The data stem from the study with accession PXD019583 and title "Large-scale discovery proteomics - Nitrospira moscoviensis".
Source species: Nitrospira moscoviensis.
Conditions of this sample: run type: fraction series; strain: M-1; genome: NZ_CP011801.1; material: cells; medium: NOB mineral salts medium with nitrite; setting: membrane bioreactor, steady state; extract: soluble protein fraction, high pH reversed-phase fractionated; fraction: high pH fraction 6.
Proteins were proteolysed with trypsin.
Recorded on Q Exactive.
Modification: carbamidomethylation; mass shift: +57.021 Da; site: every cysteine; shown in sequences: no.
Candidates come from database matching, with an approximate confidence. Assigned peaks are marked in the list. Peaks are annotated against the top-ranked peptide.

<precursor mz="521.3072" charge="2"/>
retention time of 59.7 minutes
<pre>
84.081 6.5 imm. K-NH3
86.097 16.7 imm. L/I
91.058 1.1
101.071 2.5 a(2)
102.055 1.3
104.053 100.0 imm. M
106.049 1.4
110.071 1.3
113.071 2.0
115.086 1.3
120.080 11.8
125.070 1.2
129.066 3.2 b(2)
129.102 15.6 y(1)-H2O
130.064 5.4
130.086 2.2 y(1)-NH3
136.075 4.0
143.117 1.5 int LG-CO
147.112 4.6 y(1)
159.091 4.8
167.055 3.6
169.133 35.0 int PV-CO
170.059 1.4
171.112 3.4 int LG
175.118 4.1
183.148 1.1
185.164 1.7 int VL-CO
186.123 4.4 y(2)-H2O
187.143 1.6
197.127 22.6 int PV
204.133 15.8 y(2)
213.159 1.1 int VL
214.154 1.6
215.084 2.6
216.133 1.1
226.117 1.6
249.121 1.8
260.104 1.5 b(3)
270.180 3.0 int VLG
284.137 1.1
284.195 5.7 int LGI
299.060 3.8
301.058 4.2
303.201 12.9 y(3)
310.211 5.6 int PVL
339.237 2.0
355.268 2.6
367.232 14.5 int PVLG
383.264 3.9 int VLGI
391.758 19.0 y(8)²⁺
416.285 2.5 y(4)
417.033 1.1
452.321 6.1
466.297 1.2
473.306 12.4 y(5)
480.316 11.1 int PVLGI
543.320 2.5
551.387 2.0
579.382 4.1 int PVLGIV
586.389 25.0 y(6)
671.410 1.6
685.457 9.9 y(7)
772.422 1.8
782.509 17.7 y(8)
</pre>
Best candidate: AGMPVLGIVGK (99%)
Modifications: none
Elemental formula: C47H84N12O12S
Theoretical neutral mass: 1040.6052 Da
Mass error: -5.2 ppm
Matched intensity: 82%
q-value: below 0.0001
Observed mass: 1040.600 Da